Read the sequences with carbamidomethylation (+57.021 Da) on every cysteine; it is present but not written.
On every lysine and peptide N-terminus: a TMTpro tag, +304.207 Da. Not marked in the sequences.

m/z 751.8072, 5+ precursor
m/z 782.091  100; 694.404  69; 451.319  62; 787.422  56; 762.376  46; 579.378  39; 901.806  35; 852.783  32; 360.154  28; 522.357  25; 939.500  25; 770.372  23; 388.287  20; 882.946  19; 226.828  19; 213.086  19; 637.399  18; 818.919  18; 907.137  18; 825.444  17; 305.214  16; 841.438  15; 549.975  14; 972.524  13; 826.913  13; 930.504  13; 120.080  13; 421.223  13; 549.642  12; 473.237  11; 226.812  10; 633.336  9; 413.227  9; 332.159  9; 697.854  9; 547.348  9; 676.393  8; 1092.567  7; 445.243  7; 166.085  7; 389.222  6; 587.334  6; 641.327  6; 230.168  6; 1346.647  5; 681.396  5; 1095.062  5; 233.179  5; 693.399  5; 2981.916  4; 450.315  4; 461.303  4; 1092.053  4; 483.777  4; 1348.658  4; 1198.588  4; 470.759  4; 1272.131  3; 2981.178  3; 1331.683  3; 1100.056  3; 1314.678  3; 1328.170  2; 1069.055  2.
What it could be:
* NMFIRPSDEELAGFKPDFIVM(ox)NGAK, probability 0.99
Calculated mass: 3754.0044 Da | Share of listed intensity explained: 55% | Observed mass: 3754.000 Da | Residues whose order the peaks leave open: N1-R5, P6-D8, A12-G13, F14-K15, P16-D17, M21-N22
Peak assignments:
- 120.080: Imm-F
- 213.086: int(PD)
- 305.214: intact tag
- 360.154: int(PDF)
- 451.319: y1+
- 473.237: int(PDFI)
- 483.777: b5++
- 522.357: y2+
- 579.378: y3+
- 633.336: b8++
- 637.399: int(GFK)
- 676.393: y4-NH3+
- 697.854: b9++
- 762.376: b10++
- 782.091: b15+++
- 818.919: b11++
- 852.783: b17+++
- 882.946: b13++
- 901.806: b18+++
- 939.500: b19+++
- 972.524: b20+++

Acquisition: The protease here was trypsin. The spectra were recorded on Orbitrap Fusion Lumos.